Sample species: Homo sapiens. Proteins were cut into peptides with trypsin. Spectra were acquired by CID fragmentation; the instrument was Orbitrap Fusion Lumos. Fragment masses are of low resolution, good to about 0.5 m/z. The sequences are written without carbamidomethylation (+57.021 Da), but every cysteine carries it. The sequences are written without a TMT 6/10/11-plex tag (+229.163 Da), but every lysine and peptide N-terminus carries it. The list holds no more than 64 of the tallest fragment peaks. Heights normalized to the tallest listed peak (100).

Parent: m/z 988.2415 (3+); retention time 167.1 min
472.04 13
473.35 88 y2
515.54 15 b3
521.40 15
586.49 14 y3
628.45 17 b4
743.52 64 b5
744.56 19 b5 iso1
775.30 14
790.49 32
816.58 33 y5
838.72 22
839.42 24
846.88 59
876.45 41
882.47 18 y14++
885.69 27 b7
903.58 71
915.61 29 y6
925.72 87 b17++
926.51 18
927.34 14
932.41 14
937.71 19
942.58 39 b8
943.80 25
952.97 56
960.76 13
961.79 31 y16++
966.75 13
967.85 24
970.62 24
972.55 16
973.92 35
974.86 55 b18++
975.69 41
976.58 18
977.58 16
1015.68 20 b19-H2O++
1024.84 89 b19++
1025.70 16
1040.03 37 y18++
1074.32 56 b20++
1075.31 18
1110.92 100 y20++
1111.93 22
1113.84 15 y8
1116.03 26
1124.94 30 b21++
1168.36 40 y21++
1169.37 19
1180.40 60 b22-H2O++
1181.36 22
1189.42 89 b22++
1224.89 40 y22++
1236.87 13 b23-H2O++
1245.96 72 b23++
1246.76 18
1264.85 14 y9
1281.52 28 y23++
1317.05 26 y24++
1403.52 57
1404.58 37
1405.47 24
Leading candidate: TALLDAAGVASLLTTAEVVVTEIPK with a sodium ion in place of a proton (+21.982 Da); the site is not settled
Confidence in the match: probable, 90%
Protein match: 60 kDa heat shock protein, mitochondrial (HSPD1, P10809) | Residues: 527-551 | Protein's organism: Homo sapiens | Neutral mass: 2961.703 Da